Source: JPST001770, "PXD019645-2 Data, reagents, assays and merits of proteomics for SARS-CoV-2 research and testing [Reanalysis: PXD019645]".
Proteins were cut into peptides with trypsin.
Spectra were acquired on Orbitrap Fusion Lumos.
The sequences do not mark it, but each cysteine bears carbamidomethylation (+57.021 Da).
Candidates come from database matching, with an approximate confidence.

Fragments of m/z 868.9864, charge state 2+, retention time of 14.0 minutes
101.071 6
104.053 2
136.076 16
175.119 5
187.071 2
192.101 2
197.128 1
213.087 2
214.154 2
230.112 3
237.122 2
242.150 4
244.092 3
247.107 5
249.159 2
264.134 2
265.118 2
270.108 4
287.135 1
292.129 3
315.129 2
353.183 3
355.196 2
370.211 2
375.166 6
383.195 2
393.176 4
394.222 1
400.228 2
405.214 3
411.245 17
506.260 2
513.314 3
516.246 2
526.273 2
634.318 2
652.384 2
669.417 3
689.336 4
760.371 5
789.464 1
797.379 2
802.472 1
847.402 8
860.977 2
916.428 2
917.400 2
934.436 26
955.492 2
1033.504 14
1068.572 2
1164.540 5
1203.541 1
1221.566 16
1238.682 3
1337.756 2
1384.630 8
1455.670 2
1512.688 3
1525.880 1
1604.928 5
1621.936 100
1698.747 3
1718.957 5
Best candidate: DPGIVGLLTSDRLPAGR
Conf.: high, 99%
Modifications: none; Formula: C75H129N23O24; Precursor mass error: +0.1 ppm; Bonds covered: 8 of 16; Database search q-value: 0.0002; Measured neutral mass: 1735.958 Da
Fragment matches:
m/z 175.119: y1
m/z 213.087: b2
m/z 270.108: b3
m/z 355.196: a4
m/z 383.195: b4
m/z 400.228: y4
m/z 513.314: y5
m/z 652.384: y6-NH3
m/z 669.417: y6
m/z 802.472: y16-H2O²⁺
m/z 955.492: y9-NH3
m/z 1238.682: y12-NH3
m/z 1337.756: b13
m/z 1604.928: y16-NH3
m/z 1621.936: y16